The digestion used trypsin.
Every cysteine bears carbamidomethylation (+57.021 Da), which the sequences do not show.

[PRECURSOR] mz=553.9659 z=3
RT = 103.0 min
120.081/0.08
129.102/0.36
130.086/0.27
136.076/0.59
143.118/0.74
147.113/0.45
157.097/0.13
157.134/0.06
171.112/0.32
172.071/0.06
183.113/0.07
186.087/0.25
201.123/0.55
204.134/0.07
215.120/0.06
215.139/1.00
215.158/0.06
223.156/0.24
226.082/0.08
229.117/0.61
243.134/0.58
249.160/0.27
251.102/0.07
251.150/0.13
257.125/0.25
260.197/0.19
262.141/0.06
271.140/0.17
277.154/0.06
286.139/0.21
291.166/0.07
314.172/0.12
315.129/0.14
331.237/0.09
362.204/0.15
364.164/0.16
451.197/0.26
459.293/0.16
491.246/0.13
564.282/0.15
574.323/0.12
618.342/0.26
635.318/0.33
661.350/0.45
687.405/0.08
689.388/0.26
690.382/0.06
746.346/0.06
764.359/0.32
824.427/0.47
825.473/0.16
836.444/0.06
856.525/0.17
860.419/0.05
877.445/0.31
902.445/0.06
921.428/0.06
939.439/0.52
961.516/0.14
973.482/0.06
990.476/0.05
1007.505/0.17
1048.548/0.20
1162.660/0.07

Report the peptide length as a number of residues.
15 residues long.

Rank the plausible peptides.
IENAALSHHLDQALK [confident]

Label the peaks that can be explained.
129.102: y1-H2O | 130.086: y1-NH3 | 147.113: y1 | 215.139: a2 | 243.134: b2 | 257.125: NAA internal | 260.197: y2 | 315.129: ENA internal | 331.237: y3 | 459.293: y4 | 574.323: y5 | 687.405: y6 | 961.516: y8 | 973.482: b9 | 1048.548: y9

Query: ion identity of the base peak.
The peak at m/z 215.139 is assigned to a2, which represents the first 2 residues (IE), charge 1+, minus CO.